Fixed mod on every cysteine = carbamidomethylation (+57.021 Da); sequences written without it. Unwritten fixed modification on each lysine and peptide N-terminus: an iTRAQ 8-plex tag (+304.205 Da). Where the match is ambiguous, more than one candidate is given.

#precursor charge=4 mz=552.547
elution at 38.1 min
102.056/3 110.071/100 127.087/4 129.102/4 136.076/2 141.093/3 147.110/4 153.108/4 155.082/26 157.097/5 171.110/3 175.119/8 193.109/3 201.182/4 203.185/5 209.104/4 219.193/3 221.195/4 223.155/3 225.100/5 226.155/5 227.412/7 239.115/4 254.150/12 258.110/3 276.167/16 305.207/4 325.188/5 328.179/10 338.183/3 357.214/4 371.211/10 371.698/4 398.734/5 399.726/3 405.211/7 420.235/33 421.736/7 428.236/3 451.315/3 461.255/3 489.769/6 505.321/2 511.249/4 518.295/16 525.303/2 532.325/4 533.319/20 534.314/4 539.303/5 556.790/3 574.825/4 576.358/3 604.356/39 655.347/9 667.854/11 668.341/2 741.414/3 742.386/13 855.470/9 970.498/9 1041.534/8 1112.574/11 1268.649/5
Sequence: DIAHTPGVAADLSHIETR (0.99)
PTMs: only the fixed ones
Matched intensity: 85%
Bond coverage: 16 of 17
Taxon: Capra hircus
Order taken from the database: G7-V8
Fragment assignments:
102.056/3(imm. E) 110.071/100(imm. H) 127.087/4(internal PG-CO) 129.102/4(internal GV-CO) 136.076/2(?) 141.093/3(?) 147.110/4(?) 153.108/4(?) 155.082/26(internal PG) 157.097/5(internal GV) 171.110/3(?) 175.119/8(y1) 193.109/3(?) 201.182/4(?) 203.185/5(?) 209.104/4(internal AH) 219.193/3(?) 221.195/4(?) 223.155/3(?) 225.100/5(internal SH) 226.155/5(?) 227.412/7(?) 239.115/4(internal HT) 254.150/12(internal PGV) 258.110/3(internal AAD) 276.167/16(y2) 305.207/4(?) 325.188/5(internal PGVA) 328.179/10(y5(2+)) 338.183/3(internal LSH) 357.214/4(?) 371.211/10(b4(2+)) 371.698/4(y6(2+)) 398.734/5(?) 399.726/3(?) 405.211/7(y3) 420.235/33(b1) 421.736/7(b5(2+)) 428.236/3(y7(2+)) 451.315/3(?) 461.255/3(b6-H2O(2+)) 489.769/6(b7-H2O(2+)) 505.321/2(a2) 511.249/4(internal PGVAAD) 518.295/16(y4) 525.303/2(?) 532.325/4(?) 533.319/20(b2) 534.314/4(?) 539.303/5(b8-H2O(2+)) 556.790/3(y10(2+)) 574.825/4(b9-H2O(2+)) 576.358/3(a3) 604.356/39(b3) 655.347/9(y5) 667.854/11(b11-H2O(2+)) 668.341/2(?) 741.414/3(b4) 742.386/13(y6) 855.470/9(y7) 970.498/9(y8) 1041.534/8(y9) 1112.574/11(y10) 1268.649/5(y12)

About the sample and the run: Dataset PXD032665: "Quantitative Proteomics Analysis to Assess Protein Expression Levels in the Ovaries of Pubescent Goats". organism=Capra hircus. Sample details: strain: Anhui white goat; material: ovary; itraq mix: prepubertal and pubertal ovaries. The peptides result from digestion with trypsin. MS instrument: Q Exactive HF.